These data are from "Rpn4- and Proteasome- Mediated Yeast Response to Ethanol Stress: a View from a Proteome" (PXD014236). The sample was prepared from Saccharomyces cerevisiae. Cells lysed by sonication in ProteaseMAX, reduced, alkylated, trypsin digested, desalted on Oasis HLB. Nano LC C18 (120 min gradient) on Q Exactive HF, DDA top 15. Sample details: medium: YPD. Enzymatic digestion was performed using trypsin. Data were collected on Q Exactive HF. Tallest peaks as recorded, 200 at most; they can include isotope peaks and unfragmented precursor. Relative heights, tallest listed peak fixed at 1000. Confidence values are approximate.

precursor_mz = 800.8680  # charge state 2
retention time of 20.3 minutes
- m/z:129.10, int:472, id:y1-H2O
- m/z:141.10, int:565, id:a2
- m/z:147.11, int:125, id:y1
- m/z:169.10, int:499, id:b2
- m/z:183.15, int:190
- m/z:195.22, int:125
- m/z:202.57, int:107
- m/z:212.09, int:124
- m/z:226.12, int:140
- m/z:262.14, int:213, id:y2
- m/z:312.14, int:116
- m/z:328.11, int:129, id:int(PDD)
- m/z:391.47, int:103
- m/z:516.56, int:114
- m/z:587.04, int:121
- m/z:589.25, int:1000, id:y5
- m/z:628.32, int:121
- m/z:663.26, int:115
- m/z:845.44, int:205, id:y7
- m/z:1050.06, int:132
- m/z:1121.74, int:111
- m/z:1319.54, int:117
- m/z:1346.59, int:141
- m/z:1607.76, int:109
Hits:
- APLEDDDKKPDDDK	fairly confident
Elemental formula: C66H105N17O29; Calculated mass: 1599.7264 Da; Precursor mass error: -3.1 ppm; Explained intensity: 62%; Bonds covered: 5 of 13; Source protein: 26S proteasome regulatory subunit 7 homolog (RPT1, P33299); Position in protein: 12-25; Taxon: Saccharomyces cerevisiae; Residues the ladder does not order: A1-P2, L3-D7, P10-D12